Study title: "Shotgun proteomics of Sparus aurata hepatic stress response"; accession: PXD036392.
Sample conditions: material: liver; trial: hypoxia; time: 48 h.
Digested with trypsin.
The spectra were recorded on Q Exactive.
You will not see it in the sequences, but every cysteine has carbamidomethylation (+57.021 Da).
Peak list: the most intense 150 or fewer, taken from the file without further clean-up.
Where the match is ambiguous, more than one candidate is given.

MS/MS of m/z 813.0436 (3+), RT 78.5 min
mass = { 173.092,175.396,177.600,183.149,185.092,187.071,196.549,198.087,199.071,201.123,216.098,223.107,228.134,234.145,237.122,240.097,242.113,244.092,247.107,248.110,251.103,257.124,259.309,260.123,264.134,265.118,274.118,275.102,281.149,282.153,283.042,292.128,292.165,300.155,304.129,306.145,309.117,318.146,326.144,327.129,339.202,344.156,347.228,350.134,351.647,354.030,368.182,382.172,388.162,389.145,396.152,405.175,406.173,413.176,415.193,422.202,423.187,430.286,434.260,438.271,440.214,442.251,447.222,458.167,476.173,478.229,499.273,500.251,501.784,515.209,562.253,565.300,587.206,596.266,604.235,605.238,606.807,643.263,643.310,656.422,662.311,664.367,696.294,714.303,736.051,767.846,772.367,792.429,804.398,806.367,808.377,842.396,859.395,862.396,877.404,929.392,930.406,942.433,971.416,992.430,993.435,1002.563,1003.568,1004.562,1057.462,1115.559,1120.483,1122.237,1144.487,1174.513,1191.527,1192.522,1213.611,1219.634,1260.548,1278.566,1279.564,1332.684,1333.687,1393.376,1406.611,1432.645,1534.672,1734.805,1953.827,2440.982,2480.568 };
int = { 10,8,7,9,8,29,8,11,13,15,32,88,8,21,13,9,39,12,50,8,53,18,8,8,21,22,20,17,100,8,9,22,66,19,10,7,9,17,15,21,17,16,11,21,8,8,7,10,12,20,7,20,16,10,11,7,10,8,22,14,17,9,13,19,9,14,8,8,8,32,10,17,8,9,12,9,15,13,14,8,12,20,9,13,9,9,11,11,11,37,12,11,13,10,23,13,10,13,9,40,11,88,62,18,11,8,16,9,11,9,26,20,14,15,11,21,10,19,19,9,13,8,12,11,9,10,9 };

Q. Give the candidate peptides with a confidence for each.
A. GEYKPSGSADQASQQSLYTASYV [0.99]

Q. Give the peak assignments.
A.
* 281.149 = y2
* 368.182 = y3
* 187.071 = b2
* 350.134 = b3
* 478.229 = b4
* 662.311 = b6
* 806.367 = b8
* 877.404 = b9
* 992.430 = b10
* 1120.483 = b11
* 1191.527 = b12
* 596.266 = b12++
* 1278.566 = b13
* 1406.611 = b14
* 1534.672 = b15
* 767.846 = b15++
* 1734.805 = b17
* 859.395 = b9-H2O
* 1260.548 = b13-H2O
* 198.087 = int. GSA-H2O
* 216.098 = int. GSA
* 242.113 = int. PSG
* 260.123 = int. TAS
* 326.144 = int. SQQ-H2O
* 344.156 = int. SQQ
* 415.193 = int. QASQ
* 423.187 = int. YTAS
* 515.209 = int. PSGSAD
* 282.153 = y2 iso1
* 993.435 = b10 iso1
* 1192.522 = b12 iso1
* 1279.564 = b13 iso1

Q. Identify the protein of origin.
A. Fructose-bisphosphate aldolase B (aldob, P53447), residues 341 to 363.

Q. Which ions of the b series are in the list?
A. b2, b3, b4, b6, b8, b9, b10, b11, b12, b13, b14, b15 and b17.

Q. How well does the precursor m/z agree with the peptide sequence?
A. theoretical_mz=813.0433; error=+0.4 ppm.

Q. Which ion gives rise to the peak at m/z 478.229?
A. That peak, m/z 478.229, is b4: the first 4 residues (GEYK), charge 1+.